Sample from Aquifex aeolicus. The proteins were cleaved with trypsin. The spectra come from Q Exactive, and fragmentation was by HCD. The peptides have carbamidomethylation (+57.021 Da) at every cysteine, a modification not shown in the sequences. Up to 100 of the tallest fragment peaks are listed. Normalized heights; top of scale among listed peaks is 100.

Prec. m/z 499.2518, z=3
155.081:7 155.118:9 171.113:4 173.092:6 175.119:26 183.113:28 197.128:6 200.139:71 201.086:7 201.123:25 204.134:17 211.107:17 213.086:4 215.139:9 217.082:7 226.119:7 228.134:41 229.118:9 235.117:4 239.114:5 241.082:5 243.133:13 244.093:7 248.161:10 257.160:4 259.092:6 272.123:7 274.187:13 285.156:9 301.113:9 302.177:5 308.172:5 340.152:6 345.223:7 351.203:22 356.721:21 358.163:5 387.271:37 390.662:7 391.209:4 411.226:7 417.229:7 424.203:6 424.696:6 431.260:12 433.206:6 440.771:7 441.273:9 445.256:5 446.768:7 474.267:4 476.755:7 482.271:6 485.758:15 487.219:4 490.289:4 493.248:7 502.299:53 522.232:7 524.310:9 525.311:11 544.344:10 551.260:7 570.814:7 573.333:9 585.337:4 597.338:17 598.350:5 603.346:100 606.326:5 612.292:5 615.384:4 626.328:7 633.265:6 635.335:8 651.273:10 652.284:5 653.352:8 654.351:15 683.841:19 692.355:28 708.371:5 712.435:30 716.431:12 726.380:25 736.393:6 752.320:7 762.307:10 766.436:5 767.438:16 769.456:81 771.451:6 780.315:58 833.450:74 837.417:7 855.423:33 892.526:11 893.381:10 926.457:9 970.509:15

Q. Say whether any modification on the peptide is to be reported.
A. Nope.

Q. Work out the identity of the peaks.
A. 175.119 y1 +R | 274.187 y2 +V | 387.271 y3 +L | 502.299 y4 +D | 603.346 y5 +T | 302.177 y5²⁺ | 716.431 y6 +I | 155.081 b2 +GP | 522.232 b5 +THE | 651.273 b6 +E | 780.315 b7 +E | 390.662 b7²⁺ | 257.160 y2-NH3 | 585.337 y5-H2O | 633.265 b6-H2O | 762.307 b7-H2O | 228.134 a3 | 752.320 a7 | 493.248 parent-H2O³⁺

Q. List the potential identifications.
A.
  GPTHEEEITDLVR [0.99]

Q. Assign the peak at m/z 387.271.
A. Peak at m/z 387.271, assigned y3: the last 3 residues (LVR), charge 1+.

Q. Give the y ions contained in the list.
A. y1, y2, y3, y4, y5 and y6.